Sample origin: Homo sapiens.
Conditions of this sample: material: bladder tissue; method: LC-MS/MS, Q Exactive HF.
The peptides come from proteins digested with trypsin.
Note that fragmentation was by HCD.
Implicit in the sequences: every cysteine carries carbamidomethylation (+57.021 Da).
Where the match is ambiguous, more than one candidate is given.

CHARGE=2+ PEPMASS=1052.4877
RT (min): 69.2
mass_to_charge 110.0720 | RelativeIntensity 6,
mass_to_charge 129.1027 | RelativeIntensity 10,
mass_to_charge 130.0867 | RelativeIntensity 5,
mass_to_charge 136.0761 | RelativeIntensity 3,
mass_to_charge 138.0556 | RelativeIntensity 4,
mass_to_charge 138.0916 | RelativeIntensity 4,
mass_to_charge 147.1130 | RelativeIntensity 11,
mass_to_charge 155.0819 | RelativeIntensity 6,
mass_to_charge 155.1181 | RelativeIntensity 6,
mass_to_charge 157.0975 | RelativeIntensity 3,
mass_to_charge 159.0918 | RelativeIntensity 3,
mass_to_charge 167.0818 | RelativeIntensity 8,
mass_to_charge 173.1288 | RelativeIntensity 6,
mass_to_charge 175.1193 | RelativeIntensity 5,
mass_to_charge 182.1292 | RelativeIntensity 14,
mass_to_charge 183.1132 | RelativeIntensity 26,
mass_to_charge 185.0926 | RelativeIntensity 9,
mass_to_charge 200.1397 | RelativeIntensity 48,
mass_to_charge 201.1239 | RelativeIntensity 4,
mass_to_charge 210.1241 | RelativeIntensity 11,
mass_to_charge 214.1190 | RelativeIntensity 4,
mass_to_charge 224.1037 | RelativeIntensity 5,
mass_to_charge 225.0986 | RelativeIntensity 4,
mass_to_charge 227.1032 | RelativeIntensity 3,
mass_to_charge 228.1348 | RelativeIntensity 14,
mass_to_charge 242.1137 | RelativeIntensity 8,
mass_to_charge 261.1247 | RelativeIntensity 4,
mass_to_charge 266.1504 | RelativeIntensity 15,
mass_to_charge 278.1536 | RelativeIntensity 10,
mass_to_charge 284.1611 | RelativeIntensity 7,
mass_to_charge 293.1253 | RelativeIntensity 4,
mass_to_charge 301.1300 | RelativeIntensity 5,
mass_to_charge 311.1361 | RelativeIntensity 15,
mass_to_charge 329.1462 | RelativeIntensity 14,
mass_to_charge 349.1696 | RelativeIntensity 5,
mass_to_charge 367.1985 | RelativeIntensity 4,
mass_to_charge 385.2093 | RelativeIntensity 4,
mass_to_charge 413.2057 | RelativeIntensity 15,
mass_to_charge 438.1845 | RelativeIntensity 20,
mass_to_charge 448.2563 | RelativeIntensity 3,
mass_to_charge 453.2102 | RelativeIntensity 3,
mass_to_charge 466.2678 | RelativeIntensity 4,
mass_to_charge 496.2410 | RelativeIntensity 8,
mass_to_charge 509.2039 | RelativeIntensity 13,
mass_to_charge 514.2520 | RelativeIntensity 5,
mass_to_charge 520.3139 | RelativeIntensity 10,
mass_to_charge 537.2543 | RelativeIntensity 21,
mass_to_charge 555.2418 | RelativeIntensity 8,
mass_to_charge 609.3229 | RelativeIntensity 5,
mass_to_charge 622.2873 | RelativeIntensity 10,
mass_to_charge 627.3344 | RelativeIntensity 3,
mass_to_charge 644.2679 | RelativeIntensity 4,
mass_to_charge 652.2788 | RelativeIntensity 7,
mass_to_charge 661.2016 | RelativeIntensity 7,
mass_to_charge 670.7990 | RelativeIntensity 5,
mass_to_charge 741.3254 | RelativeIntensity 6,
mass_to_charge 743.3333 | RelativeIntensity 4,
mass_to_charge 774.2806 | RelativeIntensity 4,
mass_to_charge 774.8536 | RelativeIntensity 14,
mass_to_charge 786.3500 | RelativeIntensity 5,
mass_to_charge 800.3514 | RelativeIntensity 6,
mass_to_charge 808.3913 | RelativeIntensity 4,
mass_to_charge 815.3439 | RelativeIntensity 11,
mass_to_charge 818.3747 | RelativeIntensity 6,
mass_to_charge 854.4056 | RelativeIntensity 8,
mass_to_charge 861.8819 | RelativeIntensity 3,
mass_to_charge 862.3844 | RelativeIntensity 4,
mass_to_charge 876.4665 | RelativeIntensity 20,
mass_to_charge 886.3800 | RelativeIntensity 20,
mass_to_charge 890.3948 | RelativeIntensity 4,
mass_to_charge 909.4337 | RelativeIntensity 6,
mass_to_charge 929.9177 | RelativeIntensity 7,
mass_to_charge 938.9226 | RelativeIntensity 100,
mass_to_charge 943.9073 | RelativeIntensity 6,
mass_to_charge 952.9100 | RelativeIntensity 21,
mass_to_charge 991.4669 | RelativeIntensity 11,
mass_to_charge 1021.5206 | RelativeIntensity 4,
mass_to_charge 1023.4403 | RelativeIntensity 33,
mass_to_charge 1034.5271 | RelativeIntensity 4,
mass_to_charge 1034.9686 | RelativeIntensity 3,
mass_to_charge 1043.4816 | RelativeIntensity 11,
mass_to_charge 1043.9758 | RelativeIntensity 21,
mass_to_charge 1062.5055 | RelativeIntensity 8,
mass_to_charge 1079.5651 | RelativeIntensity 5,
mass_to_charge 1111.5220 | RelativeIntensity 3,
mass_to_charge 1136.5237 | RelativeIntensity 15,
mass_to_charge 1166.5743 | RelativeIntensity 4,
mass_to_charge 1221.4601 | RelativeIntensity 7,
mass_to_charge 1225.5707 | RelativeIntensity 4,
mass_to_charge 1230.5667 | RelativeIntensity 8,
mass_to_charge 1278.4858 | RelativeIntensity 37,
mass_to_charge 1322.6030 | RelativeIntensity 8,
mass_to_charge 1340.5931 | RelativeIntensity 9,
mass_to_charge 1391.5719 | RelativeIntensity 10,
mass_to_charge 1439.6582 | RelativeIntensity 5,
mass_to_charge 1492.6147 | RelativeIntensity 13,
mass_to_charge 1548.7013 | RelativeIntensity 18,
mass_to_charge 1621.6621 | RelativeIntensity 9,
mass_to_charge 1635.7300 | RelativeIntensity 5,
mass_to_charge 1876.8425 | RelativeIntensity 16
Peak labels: y1 (147.1130), y2 (278.1536), y3 (438.1845), y4 (537.2543), y5 (652.2788), y6 (815.3439), y7 (886.3800), y8 (1023.4403), y9 (1136.5237), y10 (1322.6030), y12 (1548.7013), y12(2+) (774.8536), y13 (1635.7300), y13(2+) (818.3747), y14(2+) (861.8819), y15(2+) (890.3948), y16 (1876.8425), y16(2+) (938.9226), b2 (228.1348), y1-H2O (129.1027), y1-NH3 (130.0867), y2-NH3 (261.1247), y16-H2O(2+) (929.9177), b2-H2O (210.1241), a2 (200.1397), precursor-H2O(2+) (1043.4816), precursor-NH3(2+) (1043.9758), int PG (155.0819), int SP-CO (157.0975), int SP-H2O (167.0818), int SP (185.0926), int PGS-H2O (224.1037), int PE (227.1032), int PGS (242.1137), int PGSS (329.1462), int PGSSPE (555.2418), H immonium (110.0720), Y immonium (136.0761), W immonium (159.0918), y14(2+) 13C (862.3844)
Best match: QVPGSSPEWLHAYDVCMK
ID confidence: high
Next best: none found
Modified residues: only the fixed ones; Theoretical neutral mass: 2102.9554 Da; Explained intensity: 53%; From protein: NBAS subunit of NRZ tethering complex (NBAS, A2RRP1); Taxon: Homo sapiens; Precursor neutral mass: 2102.961 Da; Order not shown by the fragments: Q1-V2, P7-E8